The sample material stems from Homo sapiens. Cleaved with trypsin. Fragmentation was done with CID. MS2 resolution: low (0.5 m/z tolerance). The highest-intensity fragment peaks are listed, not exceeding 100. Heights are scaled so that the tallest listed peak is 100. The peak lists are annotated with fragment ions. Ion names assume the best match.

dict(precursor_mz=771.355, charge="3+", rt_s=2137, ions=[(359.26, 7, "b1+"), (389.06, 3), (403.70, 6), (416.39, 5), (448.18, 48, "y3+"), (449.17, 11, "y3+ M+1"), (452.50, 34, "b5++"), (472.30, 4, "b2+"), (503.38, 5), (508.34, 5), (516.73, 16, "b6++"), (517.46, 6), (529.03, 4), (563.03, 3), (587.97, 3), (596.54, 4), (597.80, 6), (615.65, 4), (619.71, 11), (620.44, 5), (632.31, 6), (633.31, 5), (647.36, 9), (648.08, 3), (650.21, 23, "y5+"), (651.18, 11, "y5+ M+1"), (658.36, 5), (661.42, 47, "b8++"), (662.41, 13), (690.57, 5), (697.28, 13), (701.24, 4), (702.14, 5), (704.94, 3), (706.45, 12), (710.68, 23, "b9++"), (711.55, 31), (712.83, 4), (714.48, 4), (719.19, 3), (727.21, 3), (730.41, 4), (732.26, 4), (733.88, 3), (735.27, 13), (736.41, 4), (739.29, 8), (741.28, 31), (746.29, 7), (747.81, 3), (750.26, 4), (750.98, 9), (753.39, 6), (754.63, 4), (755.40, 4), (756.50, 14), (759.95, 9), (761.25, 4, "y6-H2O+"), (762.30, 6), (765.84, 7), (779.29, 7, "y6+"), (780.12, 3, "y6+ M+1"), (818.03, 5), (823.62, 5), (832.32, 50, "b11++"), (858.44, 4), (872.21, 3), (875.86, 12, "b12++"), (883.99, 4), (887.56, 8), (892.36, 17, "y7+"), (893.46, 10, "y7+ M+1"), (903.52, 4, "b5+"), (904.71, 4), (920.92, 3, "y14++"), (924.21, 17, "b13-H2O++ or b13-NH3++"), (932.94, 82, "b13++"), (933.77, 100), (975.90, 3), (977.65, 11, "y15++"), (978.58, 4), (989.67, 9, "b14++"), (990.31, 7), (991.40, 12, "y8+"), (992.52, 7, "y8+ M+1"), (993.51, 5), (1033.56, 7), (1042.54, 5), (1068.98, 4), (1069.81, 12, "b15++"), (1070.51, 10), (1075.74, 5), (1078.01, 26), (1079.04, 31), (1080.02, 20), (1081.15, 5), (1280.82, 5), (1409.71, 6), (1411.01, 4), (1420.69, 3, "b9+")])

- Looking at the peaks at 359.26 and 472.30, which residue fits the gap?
  Measured gap 113.04 versus residue mass 113.08: a match to leucine or isoleucine (L/I).

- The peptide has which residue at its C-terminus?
  R (arginine).

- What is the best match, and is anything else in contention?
  (+229.16)-ELC(+57.02)RDEC(+57.02)EVLESDLC(+57.02)R
Certainty: secure